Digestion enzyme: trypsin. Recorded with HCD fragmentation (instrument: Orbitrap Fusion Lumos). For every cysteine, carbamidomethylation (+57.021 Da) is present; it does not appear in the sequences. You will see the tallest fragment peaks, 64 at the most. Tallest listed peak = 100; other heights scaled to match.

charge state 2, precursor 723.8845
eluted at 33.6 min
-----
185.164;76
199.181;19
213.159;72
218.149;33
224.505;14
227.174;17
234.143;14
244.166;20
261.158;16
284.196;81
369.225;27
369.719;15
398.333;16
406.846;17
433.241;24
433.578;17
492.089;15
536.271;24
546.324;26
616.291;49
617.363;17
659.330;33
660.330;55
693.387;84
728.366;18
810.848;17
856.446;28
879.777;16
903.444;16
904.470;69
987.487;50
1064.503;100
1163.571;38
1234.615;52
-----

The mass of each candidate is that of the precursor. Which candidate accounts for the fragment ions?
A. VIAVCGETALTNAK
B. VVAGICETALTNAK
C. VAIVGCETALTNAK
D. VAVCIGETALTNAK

It's A: VIAVCGETALTNAK. Matched b and y ions stand at 10 for A, 4 for B, 7 for C and 5 for D.

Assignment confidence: almost certain
Fragment annotation:
185.164 → a2
213.159 → b2
218.149 → y2
284.196 → b3
433.241 → y4
546.324 → y5
617.363 → y6
904.470 → y9
1064.503 → y10
1163.571 → y11
1234.615 → y12